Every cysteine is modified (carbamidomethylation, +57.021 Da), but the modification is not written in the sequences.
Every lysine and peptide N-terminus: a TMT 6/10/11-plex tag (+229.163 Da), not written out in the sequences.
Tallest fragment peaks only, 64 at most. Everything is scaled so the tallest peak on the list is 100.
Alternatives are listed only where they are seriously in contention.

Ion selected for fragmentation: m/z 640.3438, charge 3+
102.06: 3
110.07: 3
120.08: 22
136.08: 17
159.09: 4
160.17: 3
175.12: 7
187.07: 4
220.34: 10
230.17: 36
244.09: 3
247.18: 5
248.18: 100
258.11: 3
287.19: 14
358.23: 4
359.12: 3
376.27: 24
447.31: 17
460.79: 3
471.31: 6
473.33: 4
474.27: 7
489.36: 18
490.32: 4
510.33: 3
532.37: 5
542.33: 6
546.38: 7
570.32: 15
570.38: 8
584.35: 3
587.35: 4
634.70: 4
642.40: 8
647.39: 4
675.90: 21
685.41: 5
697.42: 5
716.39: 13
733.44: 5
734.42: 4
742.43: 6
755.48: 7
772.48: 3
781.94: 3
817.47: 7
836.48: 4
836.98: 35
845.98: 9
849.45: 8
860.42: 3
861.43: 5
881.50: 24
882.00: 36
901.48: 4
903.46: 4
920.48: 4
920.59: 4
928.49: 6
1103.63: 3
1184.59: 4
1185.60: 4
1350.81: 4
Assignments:
y1: 175.12
y4: 474.27
y5: 587.35
y6: 734.42
y7: 849.45
y8: 920.48
b1: 358.23
b2: 471.31
b3: 570.38
b4: 685.41
b5: 742.43
b7: 928.49
b10: 1185.60
y5-NH3: 570.32
y8-NH3: 903.46
immonium F: 120.08
cleaved tag: 230.17
Top hit: QIVDGADAADFIALDR
Certainty: 99%
Other contenders: -
PTMs: only the fixed ones; Formula: C81[13C]4H136N21[15N]O28; Calculated monoisotopic mass: 1917.9999 Da; Precursor error: +5.0 ppm; Bond coverage: 12 of 15; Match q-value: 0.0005; Measured neutral mass: 1918.010 Da

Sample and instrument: The origin of the sample is Oceanidesulfovibrio marinus. Experimental condition: run type: fraction series; strain: CS1; material: cells. Digestion protease: trypsin. Precursors were fragmented using HCD; instrument: Q Exactive Plus.